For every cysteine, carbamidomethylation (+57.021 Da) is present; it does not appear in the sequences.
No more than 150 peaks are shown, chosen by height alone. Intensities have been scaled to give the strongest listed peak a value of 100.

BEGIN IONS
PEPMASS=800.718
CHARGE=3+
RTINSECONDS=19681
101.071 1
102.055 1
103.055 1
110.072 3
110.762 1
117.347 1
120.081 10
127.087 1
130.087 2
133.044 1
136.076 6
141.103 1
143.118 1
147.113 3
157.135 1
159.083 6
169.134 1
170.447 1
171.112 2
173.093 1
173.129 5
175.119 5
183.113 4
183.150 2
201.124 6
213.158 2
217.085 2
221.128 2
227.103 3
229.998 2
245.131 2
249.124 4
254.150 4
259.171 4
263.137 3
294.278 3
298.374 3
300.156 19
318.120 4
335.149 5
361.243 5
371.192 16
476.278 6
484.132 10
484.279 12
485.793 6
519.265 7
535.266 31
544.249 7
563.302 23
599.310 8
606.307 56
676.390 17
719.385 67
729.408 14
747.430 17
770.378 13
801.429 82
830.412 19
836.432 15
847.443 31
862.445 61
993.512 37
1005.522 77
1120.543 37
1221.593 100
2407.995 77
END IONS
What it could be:
1. DALALLCCYVTDGTQLASLCR (prob. 99%)
Theoretical neutral mass: 2399.1283 Da | Matched intensity: 53% | Backbone bonds with an ion: 12 of 20 | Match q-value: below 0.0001 | Protein match: WD domain, G-beta repeat-containing protein (BN1205_095510, A0A125YVF2) | Residues: 917-937 | Measured neutral mass: 2399.132 Da | Order not fixed by the main ion series: D1-L3, L6-V10, G13-T14, S18-L19
Ions assigned: 101.071: immonium Q; 133.044: immonium C(cam); 136.076: immonium Y; 173.129: int(VT-CO); 175.119: y(1); 183.113: int(VT-H2O); 201.124: int(VT); 263.137: int(YV); 300.156: b(3); 318.120: y(2)-NH3; 335.149: y(2); 371.192: b(4); 484.132: int(CCY); 484.279: b(5); 535.266: y(4); 606.307: y(5); 719.385: y(6); 830.412: y(7)-NH3; 847.443: y(7); 1005.522: y(9); 1120.543: y(10); 1221.593: y(11)

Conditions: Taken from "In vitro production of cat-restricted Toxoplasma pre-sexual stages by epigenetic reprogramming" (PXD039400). The study covers Homo sapiens and Toxoplasma gondii RH. Protein cleavage by trypsin. Spectra from Q Exactive HF.